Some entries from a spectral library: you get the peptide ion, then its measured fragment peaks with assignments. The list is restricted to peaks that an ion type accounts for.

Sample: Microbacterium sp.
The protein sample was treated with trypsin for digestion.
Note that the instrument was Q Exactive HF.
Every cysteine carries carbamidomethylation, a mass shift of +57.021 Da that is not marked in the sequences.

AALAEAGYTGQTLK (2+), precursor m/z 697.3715
mz 115.09 intens 10 a2
mz 129.10 intens 20 y1-H2O
mz 143.08 intens 38 b2
mz 147.11 intens 12 y1
mz 157.13 intens 21 int(AL-CO)
mz 185.13 intens 42 int(AL)
mz 201.09 intens 21 int(AE)
mz 256.16 intens 94 b3
mz 272.12 intens 14 int(AEA)
mz 327.20 intens 11 b4
mz 456.24 intens 11 b5
mz 647.37 intens 15 y6
mz 810.44 intens 20 y7
mz 867.46 intens 100 y8
mz 938.50 intens 85 y9
mz 1049.53 intens 12 y10-H2O
mz 1067.53 intens 55 y10
mz 1138.57 intens 51 y11
Estimated probability: 99%